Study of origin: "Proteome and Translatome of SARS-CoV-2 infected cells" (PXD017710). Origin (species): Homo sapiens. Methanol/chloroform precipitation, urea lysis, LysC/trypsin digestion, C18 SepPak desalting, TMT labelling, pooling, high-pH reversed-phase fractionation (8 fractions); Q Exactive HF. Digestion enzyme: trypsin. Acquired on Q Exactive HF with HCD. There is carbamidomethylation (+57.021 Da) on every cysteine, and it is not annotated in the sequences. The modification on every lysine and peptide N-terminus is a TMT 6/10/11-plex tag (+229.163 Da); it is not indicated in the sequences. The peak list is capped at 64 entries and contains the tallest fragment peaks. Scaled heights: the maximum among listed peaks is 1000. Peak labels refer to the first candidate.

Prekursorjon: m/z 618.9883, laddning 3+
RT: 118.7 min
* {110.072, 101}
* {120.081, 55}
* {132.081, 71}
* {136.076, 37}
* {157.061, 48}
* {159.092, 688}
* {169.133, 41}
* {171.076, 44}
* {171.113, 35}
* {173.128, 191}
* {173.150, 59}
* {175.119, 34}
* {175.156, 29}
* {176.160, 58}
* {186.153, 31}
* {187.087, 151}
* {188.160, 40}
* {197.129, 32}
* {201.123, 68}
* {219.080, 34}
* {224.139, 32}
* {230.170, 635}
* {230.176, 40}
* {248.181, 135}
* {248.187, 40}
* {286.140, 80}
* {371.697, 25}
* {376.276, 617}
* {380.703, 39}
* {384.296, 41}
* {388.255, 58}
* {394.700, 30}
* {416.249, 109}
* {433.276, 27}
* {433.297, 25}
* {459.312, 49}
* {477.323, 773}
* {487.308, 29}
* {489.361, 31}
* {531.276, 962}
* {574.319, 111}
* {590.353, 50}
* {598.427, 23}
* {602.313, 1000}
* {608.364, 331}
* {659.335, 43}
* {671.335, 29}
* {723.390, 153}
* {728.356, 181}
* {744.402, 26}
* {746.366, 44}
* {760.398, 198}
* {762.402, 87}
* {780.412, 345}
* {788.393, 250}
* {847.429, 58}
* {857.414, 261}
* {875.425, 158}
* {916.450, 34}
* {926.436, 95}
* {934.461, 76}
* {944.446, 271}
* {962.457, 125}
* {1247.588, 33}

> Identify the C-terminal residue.
K = lysine.

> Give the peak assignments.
{"159.092": "immonium W", "171.113": "internal-LG", "173.128": "internal-SL-CO", "201.123": "internal-SL", "230.170": "cleaved tag", "286.140": "internal-LGD", "376.276": "y1+", "388.255": "a1+", "416.249": "b1+", "459.312": "y2-H2O+", "477.323": "y2+", "531.276": "b2+", "574.319": "a3+", "590.353": "y3-H2O+", "602.313": "b3+", "608.364": "y3+", "723.390": "y4+", "760.398": "a4+", "762.402": "y5-H2O+", "780.412": "y5+", "788.393": "b4+", "847.429": "a5+", "857.414": "b5-H2O+", "875.425": "b5+", "934.461": "a6+", "944.446": "b6-H2O+", "962.457": "b6+", "1247.588": "b9+"}

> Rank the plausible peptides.
WDAWSSLGDMTK - near certain